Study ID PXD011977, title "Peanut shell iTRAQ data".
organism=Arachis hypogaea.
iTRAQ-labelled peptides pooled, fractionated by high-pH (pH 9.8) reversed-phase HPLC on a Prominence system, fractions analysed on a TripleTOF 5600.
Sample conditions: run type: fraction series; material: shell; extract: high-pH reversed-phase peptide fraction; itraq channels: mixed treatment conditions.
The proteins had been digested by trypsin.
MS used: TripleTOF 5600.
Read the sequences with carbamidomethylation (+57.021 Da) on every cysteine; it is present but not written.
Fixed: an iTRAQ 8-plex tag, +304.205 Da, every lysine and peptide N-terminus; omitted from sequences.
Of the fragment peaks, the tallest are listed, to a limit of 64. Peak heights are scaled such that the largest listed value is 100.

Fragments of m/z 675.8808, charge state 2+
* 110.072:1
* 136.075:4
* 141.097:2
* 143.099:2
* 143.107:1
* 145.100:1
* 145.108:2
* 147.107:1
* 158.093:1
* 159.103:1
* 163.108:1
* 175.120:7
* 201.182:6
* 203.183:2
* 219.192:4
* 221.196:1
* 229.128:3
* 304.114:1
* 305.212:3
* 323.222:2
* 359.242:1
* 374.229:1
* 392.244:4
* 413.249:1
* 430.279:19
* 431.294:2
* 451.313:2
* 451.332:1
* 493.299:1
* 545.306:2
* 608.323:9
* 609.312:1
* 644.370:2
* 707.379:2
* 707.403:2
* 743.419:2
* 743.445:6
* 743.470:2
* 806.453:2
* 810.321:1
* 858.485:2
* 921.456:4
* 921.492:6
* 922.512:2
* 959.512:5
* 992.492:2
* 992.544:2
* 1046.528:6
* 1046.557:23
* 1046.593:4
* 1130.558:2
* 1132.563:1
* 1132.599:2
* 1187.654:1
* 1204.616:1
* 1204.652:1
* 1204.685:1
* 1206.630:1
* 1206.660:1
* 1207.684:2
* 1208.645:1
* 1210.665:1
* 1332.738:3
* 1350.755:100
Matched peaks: y1+ at 175.120 | y3+ at 359.242 | y4+ at 430.279 | y5+ at 545.306 | y6+ at 644.370 | y7+ at 743.445 | y8+ at 858.485 | y9+ at 959.512 | b1+ at 392.244 | b2+ at 493.299 | b3+ at 608.323 | b4+ at 707.379 | b5+ at 806.453 | b6+ at 921.492 | y1-NH3+ at 158.093 | y2-NH3+ at 229.128 | y4-NH3+ at 413.249 | parent+ at 1350.755 | tag ion at 305.212
Candidates: {"STDVVDAIAR": "almost certain, 99%"}
Theoretical neutral mass: 1349.7457 Da; Explained intensity: 62%; Cleavages seen: 8 of 9; Protein's organism: Arachis hypogaea; Neutral mass: 1349.747 Da; Order not fixed by the main ion series: I8-A9